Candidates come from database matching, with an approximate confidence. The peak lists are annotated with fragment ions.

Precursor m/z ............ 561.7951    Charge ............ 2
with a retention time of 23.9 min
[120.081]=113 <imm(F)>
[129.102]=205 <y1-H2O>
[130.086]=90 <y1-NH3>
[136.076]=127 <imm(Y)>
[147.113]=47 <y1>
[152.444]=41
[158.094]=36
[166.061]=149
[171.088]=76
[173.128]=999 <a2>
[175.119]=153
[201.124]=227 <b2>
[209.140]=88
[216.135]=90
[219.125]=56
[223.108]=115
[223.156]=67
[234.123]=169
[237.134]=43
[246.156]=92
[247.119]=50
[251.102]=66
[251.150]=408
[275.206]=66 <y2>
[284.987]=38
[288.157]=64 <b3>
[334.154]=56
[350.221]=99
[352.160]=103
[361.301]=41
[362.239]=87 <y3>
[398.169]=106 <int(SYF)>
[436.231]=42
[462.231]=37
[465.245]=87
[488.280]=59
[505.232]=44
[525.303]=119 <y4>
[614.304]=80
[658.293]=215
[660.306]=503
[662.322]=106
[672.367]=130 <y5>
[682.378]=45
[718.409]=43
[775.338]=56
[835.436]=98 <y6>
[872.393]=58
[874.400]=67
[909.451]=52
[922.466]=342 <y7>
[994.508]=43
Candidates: {"SLSYFYSKK": "99%"}
Mods: none | Elemental formula: C54H79N11O15 | Theoretical neutral mass: 1121.5757 Da | Backbone bonds with an ion: 7 of 8 | Neutral mass: 1121.576 Da

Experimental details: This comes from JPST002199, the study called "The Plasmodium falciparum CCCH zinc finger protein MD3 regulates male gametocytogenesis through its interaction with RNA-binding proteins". Recorded for this sample: organism: Plasmodium falciparum. Protease used: trypsin. Fragmentation was carried out by HCD.